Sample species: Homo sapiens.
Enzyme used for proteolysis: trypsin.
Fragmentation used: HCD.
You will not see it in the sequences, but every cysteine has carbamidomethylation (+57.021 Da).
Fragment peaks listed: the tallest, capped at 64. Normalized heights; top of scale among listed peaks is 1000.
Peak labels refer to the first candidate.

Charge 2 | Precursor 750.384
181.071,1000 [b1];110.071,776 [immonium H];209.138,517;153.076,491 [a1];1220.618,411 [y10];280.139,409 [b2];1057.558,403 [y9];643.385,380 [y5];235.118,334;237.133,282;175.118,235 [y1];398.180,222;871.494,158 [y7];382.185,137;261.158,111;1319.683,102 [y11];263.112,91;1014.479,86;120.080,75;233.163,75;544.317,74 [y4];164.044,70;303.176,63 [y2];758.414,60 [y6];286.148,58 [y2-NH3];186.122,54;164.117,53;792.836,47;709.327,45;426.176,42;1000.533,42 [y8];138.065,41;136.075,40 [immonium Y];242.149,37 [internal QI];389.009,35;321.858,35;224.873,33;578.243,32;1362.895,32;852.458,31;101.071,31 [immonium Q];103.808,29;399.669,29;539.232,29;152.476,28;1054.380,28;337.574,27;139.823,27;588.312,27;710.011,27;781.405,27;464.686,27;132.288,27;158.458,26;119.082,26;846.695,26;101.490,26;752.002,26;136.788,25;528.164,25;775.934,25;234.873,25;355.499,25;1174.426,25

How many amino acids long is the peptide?
It contains 12 residues.

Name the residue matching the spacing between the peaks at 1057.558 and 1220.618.
Here the gap is 163.060, a match for tyrosine (Y) with its residue mass of 163.063.

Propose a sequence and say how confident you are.
[Carbamyl]-HVYGELDVQIQR
Probability correct: 0.99
Lower-ranked matches: none close

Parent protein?
Coagulation factor XIII A chain (F13A1, P00488), residues 717 to 728.

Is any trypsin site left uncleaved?
The peptide contains none.